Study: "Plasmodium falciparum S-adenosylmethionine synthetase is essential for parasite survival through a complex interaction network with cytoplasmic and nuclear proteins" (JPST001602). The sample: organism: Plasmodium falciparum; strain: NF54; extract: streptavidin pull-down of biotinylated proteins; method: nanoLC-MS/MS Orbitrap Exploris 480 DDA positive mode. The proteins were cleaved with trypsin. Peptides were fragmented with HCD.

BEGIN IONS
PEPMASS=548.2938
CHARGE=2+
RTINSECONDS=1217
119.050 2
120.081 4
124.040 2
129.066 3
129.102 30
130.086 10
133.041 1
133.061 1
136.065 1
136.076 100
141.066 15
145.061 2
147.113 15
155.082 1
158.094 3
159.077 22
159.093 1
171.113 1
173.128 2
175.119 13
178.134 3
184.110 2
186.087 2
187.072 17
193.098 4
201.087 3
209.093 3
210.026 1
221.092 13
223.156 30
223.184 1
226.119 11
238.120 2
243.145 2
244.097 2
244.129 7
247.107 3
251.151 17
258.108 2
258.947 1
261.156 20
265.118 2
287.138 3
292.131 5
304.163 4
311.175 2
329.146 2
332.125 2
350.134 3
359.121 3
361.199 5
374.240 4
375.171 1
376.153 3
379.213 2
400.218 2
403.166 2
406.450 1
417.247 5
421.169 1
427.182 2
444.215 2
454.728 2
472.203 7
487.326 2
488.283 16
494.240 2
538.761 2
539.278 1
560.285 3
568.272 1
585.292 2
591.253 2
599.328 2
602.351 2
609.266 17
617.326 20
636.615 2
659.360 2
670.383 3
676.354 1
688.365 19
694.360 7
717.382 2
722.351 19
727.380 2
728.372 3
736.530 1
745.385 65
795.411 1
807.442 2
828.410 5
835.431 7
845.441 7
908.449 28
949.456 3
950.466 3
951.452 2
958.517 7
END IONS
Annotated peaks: y1 +K (147.113), y2 +N (261.156), y3 +L (374.240), y4 +I (487.326), y5 +D (602.351), y6 +D (717.382), y7 +Q (845.441), y8 +I (958.517), b2 +HI (251.151), b3 +Q (379.213), b4 +D (494.240), b5 +D (609.266), b6 +I (722.351), b7 +L (835.431), y1-H2O (129.102), y1-NH3 (130.086), y2-H2O (243.145), y2-NH3 (244.129), y7-NH3 (828.410), b3-H2O (361.199), b5-H2O (591.253), a2 (223.156), a7 (807.442), QDD internal (359.121), IQDD internal (472.203)
Top hit: HIQDDILNK (99%)
Mods: none; Formula: C47H78N14O16; Calculated monoisotopic mass: 1094.5720 Da; Cleavages seen: 8 of 8; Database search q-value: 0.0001; Order taken from the database: none